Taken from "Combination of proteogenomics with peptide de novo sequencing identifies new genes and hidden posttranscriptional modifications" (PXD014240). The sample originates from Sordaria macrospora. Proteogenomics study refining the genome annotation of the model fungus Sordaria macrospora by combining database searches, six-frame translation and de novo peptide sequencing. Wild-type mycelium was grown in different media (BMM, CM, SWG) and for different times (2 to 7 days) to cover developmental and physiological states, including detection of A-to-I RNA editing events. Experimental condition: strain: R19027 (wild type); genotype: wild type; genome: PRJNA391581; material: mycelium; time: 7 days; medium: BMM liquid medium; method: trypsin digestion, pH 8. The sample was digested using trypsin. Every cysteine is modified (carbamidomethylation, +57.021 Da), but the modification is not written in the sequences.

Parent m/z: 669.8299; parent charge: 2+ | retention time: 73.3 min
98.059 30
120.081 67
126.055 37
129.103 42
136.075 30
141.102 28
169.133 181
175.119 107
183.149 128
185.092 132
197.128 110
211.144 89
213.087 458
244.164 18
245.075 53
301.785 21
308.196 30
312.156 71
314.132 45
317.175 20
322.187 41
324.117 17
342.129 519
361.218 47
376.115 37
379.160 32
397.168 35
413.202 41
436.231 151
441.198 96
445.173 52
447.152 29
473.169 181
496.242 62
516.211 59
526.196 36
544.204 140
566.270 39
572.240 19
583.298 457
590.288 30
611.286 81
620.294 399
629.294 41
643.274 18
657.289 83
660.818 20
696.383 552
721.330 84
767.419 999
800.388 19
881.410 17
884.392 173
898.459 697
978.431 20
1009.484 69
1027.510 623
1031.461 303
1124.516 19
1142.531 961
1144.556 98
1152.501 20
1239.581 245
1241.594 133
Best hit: VPDEMALFNFR
Certainty: secure
Chemical formula: C61H91N15O17S; Error: +1.1 ppm; Backbone bonds with an ion: 10 of 10; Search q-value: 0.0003; From protein: Class II aldolase/adducin N-terminal domain-containing protein (SMACR_03147, A0A8S8ZY27); Residues: 284-294; Observed mass: 1337.645 Da
Annotation: 175.119 y1 | 322.187 y2 | 436.231 y3 | 583.298 y4 | 696.383 y5 | 767.419 y6 | 898.459 y7 | 1027.510 y8 | 1142.531 y9 | 1239.581 y10 | 620.294 y10++ | 197.128 b2 | 312.156 b3 | 441.198 b4 | 572.240 b5 | 643.274 b6 | 566.270 y4-NH3 | 1009.484 y8-H2O | 1124.516 y9-H2O | 611.286 y10-H2O++ | 169.133 a2 | 413.202 a4 | 660.818 parent-H2O++ | 185.092 int(PD-CO) | 213.087 int(PD) | 245.075 int(DE) | 324.117 int(PDE-H2O) | 342.129 int(PDE) | 376.115 int(DEM) | 447.152 int(DEMA) | 473.169 int(PDEM) | 544.204 int(PDEMA) | 657.289 int(PDEMAL) | 120.081 F immonium